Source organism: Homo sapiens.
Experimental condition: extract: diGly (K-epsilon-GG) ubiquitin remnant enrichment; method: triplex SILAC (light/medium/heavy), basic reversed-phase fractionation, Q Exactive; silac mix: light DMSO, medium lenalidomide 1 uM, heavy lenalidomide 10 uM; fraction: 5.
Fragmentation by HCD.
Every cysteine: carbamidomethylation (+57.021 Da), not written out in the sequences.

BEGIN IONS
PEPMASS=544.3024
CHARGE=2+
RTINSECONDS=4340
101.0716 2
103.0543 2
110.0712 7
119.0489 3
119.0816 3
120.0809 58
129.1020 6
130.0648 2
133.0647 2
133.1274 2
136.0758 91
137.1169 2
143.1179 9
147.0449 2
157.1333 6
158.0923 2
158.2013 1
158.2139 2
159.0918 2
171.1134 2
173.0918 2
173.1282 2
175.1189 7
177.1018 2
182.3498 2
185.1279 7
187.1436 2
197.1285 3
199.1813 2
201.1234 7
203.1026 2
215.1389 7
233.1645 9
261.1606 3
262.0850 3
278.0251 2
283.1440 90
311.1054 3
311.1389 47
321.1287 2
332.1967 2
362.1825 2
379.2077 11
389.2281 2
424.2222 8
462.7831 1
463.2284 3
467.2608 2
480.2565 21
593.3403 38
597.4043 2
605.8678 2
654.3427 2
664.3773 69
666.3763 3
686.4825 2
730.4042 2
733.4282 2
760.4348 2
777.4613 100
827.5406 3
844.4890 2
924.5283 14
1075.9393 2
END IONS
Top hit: YFLALTGFR
Posterior probability: 0.99
Modified residues: none
Chemical formula: C54H78N12O12
Calculated mass: 1086.5862 Da
Intensity explained: 85%
Backbone bonds with an ion: 7 of 8
Source protein: 3-hydroxyisobutyryl-CoA hydrolase, mitochondrial (HIBCH, Q6NVY1)
Location: 193-201
Taxon: Homo sapiens
Precursor neutral mass: 1086.590 Da
Order not fixed by the main ion series: G7-F8
Assignments: y7 (777.46) | Y immonium (136.08) | a2 (283.14) | y6 (664.38) | F immonium (120.08) | b2 (311.14) | y5 (593.34) | y4 (480.26) | y8 (924.53) | y3 (379.21) | internal FL-CO (233.16) | b3 (424.22) | internal LT (215.14) | y1 (175.12) | internal LA (185.13) | internal LA-CO (157.13) | internal LT-H2O (197.13) | y4-NH3 (463.23) | internal FL (261.16) | internal FLA (332.20) | y3-NH3 (362.18) | y1-NH3 (158.09) | internal LT-CO (187.14) | y7-NH3 (760.43)